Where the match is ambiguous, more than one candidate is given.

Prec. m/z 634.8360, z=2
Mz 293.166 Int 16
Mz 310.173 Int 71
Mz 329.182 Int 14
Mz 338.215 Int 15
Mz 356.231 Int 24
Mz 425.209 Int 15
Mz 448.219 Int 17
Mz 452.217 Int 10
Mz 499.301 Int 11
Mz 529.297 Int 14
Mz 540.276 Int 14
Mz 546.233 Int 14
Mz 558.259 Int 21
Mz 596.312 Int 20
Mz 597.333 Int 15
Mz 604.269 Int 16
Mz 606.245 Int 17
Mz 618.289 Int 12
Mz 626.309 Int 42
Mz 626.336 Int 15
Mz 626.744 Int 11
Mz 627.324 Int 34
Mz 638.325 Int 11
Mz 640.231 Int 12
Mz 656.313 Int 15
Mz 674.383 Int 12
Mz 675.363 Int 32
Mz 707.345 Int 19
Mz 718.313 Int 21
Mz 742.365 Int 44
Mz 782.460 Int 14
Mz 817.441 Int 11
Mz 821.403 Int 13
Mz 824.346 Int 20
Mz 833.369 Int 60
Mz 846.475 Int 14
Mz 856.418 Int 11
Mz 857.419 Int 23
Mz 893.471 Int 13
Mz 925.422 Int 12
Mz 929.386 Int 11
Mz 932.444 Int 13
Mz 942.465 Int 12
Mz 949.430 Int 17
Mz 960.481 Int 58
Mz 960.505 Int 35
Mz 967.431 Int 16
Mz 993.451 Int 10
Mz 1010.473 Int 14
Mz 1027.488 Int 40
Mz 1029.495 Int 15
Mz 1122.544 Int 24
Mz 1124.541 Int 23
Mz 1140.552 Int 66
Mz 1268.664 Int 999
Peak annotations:
1268.664 → precursor
310.173 → y2
1140.552 → y10
742.365 → y6
626.309 → precursor-NH3^2
1027.488 → y9
356.231 → b3
1122.544 → b10
448.219 → y8-H2O^2
338.215 → b3-H2O
425.209 → y3
1010.473 → y9-NH3
942.465 → b9-NH3
856.418 → y7
Interpretation: KINGNFGLDYK
Assignment confidence: 50%
Other possibilities: KLNGNFGLDYK (prob. 50%)
The sequence fits with Ile and with Leu.
Observed mass: 1267.657 Da

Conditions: Material from Flavobacterium johnsoniae was analysed. Recorded for this sample: medium: CYE medium. The digest was prepared with trypsin. Instrument: timsTOF Pro.